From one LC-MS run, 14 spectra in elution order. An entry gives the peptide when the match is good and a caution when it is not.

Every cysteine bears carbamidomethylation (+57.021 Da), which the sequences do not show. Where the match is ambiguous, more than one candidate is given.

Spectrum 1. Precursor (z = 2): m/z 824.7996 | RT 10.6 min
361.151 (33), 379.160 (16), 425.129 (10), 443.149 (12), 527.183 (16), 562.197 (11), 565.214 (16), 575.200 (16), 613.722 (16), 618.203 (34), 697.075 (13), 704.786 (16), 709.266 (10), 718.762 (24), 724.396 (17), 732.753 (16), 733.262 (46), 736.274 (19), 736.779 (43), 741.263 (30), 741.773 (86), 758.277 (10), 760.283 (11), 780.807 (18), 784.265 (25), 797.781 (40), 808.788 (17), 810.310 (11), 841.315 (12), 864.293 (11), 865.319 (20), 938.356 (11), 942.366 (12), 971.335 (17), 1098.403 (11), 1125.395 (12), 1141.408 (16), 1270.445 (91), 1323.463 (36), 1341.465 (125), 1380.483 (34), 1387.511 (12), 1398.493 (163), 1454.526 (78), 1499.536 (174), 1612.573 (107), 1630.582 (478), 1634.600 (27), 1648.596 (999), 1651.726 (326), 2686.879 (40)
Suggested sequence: EDTDGEHGENGEAGTM
Chance of being right: 0.90
Labelled peaks:
ion	m/z
p	1648.596
b15	1499.536
b14	1398.493
b13	1341.465
b12	1270.445
b13-H2O	1323.463
b14-H2O	1380.483
y4-H2O	361.151
b15-H2O(2+)	741.263
b7	784.265
y9	865.319
b11	1141.408
y6	565.214
y4	379.160
y14-NH3	1387.511
b11-H2O(2+)	562.197
y15(2+)	760.283

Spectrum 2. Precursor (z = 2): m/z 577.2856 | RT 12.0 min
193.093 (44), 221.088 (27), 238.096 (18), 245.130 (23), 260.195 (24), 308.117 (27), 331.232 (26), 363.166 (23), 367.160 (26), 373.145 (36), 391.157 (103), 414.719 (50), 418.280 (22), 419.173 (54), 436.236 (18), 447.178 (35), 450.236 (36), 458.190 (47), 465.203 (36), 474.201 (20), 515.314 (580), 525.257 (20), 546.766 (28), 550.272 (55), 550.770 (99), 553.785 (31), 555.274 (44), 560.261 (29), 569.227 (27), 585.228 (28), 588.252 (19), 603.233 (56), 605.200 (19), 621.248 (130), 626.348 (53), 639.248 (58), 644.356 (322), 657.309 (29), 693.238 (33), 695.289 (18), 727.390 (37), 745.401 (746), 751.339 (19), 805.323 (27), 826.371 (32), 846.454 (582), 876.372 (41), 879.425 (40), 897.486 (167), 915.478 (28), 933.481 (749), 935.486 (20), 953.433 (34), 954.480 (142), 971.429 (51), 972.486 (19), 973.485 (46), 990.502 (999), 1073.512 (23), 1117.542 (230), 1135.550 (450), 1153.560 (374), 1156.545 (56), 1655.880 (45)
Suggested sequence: YGSTTEPSALK
Chance of being right: 0.99
Labelled peaks:
ion	m/z
y10	990.502
y9	933.481
y7	745.401
y8	846.454
y5	515.314
p	1153.560
y6	644.356
b6-H2O	621.248
b4-H2O	391.157
internal STTE	419.173
y6-H2O	626.348
y8-H2O(2+)	414.719
a2	193.093
b9-H2O	876.372
y7-H2O	727.390
y9-H2O	915.478
b8-H2O	805.323
b2	221.088
y3	331.232
y2	260.195
y10-H2O	972.486

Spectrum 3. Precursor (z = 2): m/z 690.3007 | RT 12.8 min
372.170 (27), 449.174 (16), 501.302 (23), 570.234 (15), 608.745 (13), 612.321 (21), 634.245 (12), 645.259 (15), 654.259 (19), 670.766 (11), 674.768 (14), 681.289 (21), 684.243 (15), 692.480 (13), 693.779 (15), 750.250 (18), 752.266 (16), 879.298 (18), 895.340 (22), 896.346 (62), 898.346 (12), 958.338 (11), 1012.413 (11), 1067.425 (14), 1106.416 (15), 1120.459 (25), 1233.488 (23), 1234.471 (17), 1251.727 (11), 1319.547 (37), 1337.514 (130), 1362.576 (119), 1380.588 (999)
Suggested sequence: IEELPDEPEKK + an iron(III) ion in place of three protons (+52.911 Da) (site open)
Chance of being right: 0.40
Labelled peaks:
ion	m/z
b3	372.170
b10	1233.488
y4	501.302
y7	895.340
p-H2O(2+)	681.289
b7	879.298
b6	750.250
b8-H2O	958.338

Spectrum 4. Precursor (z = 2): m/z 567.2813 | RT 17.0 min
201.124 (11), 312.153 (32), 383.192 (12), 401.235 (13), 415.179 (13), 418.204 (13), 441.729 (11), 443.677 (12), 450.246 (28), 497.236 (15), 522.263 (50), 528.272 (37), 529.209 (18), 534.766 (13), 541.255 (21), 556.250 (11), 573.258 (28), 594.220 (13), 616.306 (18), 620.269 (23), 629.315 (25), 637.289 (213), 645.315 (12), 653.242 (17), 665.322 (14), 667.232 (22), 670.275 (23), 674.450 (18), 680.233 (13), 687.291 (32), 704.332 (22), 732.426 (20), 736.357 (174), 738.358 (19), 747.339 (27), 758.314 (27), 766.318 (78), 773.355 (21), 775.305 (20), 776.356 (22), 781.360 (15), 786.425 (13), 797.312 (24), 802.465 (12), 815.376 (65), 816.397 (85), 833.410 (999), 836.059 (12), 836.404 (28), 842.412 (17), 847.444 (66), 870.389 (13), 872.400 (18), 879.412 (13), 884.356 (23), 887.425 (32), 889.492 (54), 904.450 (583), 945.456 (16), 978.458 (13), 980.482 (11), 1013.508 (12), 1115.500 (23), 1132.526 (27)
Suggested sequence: EVAPVDNFNK isolated at M+1
Chance of being right: 0.99
Labelled peaks:
ion	m/z
y7	833.410
y8	904.450
y5	637.289
y6	736.357
y4	522.263
internal PVD	312.153
y8-NH3	887.425
internal PVDNF	573.258
y5-NH3	620.269
b8	872.400
internal APVD	383.192
a2	201.124

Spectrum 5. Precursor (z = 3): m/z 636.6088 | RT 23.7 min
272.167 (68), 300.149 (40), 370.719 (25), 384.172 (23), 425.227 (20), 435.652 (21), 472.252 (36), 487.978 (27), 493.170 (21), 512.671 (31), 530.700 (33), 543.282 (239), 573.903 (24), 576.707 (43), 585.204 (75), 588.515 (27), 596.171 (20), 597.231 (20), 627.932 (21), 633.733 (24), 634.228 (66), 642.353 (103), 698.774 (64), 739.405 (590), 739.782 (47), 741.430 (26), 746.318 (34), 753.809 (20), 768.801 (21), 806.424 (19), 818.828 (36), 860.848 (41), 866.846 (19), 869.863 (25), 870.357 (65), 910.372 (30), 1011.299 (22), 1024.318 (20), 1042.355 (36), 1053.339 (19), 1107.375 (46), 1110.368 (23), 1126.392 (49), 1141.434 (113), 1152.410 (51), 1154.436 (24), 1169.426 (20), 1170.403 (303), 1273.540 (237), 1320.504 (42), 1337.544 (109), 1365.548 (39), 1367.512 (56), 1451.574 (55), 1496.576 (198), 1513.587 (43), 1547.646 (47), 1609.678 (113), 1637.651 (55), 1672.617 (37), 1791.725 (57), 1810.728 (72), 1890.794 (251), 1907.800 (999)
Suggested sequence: VAELTGNMDGQPVAAEPR with an iron(III) ion in place of three protons (+52.911 Da); the site is not settled
Chance of being right: 0.40
Labelled peaks:
ion	m/z
p	1907.800
y7	739.405
y5	543.282
y6	642.353
y2	272.167
y17-NH3	1791.725
y14-NH3(2+)	739.782
y12-NH3	1320.504
y16-NH3(2+)	860.848
b3	300.149
b13	1365.548
y4	472.252
y8-H2O(2+)	425.227
b11	1169.426
b10-NH3	1024.318

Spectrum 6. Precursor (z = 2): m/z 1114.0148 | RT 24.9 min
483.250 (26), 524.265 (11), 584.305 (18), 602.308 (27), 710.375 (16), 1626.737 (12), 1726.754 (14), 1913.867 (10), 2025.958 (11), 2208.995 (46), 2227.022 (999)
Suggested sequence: SNISVTPTDNDSQSASVTFEK
Chance of being right: 0.90
Labelled peaks:
ion	m/z
p	2227.022
b6	602.308
b5-H2O	483.250
b6-H2O	584.305
y6	710.375
y16	1726.754
y19	2025.958
y4	524.265

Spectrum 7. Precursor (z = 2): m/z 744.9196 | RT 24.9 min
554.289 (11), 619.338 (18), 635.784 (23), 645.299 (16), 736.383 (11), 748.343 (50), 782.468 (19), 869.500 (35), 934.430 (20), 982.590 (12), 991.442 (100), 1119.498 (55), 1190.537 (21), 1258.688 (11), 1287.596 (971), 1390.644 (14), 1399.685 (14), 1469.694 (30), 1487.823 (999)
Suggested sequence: KTFEISPQSPIIK isolated at M+1
Chance of being right: 0.90
Labelled peaks:
ion	m/z
p	1487.823
y8	869.500
y7	782.468
b5	619.338
y9	982.590
y11	1258.688

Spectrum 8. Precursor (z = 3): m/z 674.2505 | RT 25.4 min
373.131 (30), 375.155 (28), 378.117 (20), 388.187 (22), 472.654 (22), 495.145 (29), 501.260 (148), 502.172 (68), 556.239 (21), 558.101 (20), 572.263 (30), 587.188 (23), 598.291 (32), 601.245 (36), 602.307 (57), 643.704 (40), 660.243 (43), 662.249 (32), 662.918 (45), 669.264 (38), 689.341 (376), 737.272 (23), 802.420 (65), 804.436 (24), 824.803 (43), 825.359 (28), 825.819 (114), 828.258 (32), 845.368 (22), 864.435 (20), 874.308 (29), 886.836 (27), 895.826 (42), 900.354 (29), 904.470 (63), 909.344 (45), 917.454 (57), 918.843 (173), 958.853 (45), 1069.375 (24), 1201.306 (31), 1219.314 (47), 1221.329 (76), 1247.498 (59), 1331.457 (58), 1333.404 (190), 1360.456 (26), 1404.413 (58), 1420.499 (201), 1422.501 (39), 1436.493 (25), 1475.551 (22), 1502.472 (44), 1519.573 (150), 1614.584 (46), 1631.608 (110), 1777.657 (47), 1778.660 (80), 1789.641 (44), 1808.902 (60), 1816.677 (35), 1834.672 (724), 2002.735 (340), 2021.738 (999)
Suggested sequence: DAGEEVGDYDDLSTPQEK with an iron(III) ion in place of three protons (+52.911 Da) (unlocalised)
Chance of being right: 0.90
Labelled peaks:
ion	m/z
y16	1834.672
y6	689.341
y12	1420.499
y13	1519.573
y4	501.260
y14-NH3	1631.608
y15 iso1	1778.660
b5	502.172
y7	802.420
y5	602.307
y8	917.454
b11	1219.314
y15	1777.657
y16-NH3(2+)	909.344
b14-H2O	1502.472
y14(2+)	824.803
b6	601.245
y16-H2O	1816.677
b11-H2O	1201.306
b4	373.131

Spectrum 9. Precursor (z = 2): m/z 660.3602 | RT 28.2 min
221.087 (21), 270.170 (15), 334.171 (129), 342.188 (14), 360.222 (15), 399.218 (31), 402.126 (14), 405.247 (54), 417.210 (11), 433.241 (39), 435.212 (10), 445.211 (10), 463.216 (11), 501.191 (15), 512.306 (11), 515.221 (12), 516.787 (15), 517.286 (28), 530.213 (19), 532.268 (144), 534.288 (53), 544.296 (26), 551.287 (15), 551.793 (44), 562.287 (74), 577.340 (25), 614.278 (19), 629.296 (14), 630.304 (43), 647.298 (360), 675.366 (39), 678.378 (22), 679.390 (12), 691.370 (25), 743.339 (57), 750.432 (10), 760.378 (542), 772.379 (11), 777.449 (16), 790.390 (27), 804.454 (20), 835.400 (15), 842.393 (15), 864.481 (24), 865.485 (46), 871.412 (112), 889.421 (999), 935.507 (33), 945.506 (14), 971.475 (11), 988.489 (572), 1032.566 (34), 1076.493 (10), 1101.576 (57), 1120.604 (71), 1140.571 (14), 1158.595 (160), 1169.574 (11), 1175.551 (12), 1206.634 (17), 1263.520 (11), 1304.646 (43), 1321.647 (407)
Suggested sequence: ISSPASVTGYLPK
Chance of being right: 0.85
Labelled peaks:
ion	m/z
y11-H2O	1101.576
y11-NH3(2+)	551.793
y10	1032.566
y9	935.507
y5	577.340
y8	864.481
y6	678.378
y12	1206.634
y7	777.449
y10(2+)	516.787

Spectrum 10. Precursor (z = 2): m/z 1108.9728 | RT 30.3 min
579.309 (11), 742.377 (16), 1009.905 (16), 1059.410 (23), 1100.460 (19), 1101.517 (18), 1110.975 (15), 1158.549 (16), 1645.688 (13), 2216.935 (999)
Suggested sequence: VVEDEDGDAEGGGSSAYDLFGK
Chance of being right: 0.90
Labelled peaks:
ion	m/z
p	2216.935
b10	1059.410
p-NH3(2+)	1100.460
y11	1101.517
y12	1158.549
y20(2+)	1009.905
y6	742.377
y17	1645.688
y5	579.309

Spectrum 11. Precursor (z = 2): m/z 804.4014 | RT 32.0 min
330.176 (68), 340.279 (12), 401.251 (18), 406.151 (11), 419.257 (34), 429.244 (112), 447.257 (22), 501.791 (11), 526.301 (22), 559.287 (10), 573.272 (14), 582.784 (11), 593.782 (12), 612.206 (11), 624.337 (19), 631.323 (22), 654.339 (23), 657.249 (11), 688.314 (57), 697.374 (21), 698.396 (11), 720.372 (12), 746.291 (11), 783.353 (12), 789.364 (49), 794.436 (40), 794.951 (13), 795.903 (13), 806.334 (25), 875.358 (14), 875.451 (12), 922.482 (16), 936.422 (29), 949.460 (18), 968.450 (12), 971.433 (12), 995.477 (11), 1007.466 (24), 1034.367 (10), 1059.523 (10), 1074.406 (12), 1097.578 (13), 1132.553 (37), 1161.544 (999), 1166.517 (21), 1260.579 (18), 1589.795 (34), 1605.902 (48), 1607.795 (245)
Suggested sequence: LFSVPGAFTPGCQAR
Chance of being right: 0.90
Labelled peaks:
ion	m/z
y11	1161.544
p	1607.795
b4-H2O	429.244
b3-H2O	330.176
y6	688.314
y7	789.364
y8	936.422
y9	1007.466
b5-H2O	526.301
b4	447.257

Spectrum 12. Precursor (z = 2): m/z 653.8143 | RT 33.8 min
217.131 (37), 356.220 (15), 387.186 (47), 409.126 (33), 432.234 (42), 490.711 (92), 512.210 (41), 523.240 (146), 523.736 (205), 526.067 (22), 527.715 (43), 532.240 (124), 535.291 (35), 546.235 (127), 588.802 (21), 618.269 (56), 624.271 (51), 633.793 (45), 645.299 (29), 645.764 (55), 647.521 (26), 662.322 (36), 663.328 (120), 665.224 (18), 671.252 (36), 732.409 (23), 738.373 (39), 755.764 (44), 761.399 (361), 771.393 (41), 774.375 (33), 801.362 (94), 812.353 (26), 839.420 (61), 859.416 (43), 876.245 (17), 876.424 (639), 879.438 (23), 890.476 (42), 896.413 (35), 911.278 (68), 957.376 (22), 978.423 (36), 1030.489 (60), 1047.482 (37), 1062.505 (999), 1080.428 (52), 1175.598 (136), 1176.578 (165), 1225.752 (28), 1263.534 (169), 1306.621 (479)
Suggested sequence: MLWDVETGLDK
Chance of being right: 0.99
Labelled peaks:
ion	m/z
y9	1062.505
y8	876.424
p	1306.621
y7	761.399
y9-NH3(2+)	523.240
y10	1175.598
b4	546.235
internal VETG	387.186
b5	645.299

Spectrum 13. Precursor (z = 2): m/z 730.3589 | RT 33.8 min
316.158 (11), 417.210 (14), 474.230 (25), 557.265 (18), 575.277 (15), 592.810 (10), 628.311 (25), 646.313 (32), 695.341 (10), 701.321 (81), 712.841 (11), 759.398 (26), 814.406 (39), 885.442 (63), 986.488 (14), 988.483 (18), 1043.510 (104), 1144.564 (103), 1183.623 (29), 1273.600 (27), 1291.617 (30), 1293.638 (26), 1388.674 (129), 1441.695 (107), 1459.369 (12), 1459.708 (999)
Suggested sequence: APFTGTAISEYFR
Chance of being right: 0.99
Labelled peaks:
ion	m/z
p	1459.708
y12	1388.674
y9	1043.510
y10	1144.564
y5	701.321
y7	885.442
y6	814.406
b7	646.313
y11	1291.617
y11-H2O	1273.600
b8	759.398
b7-H2O	628.311
b5	474.230
b6-H2O	557.265
b6	575.277
b4	417.210
y8	986.488
b3	316.158

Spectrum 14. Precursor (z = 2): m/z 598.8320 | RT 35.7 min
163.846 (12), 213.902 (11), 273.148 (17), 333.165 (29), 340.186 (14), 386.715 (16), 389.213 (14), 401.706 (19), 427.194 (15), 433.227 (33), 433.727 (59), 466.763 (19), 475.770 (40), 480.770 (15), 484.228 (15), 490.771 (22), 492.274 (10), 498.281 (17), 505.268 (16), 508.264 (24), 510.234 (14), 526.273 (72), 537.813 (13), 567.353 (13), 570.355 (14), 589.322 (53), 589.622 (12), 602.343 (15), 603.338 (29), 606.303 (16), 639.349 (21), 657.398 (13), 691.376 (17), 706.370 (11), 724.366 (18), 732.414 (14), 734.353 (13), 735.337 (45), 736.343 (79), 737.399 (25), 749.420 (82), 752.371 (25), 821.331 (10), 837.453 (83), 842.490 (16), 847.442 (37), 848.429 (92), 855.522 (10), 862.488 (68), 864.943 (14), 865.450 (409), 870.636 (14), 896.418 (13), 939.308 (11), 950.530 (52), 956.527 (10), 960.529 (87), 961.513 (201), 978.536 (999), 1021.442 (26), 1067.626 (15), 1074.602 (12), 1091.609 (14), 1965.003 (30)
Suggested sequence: QLFHPELLIS
Chance of being right: 0.99
Labelled peaks:
ion	m/z
b8	978.536
b7	865.450
b8-NH3	961.513
b7-NH3	848.429
b8-H2O	960.529
a7	837.453
b4	526.273
b6-NH3	735.337
b7-H2O	847.442
b7(2+)	433.227
b6	752.371
b4-H2O	508.264
a4	498.281
b5-NH3	606.303
b8-H2O(2+)	480.770
internal PEL	340.186
b9	1091.609
b3	389.213
b6-H2O	734.353
b9-NH3	1074.602

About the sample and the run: The specimen is from Periconia digitata. Experimental condition: strain: Y3 (CNCM I-4278); material: mycelium. Proteins were digested with trypsin. Recorded on timsTOF Pro.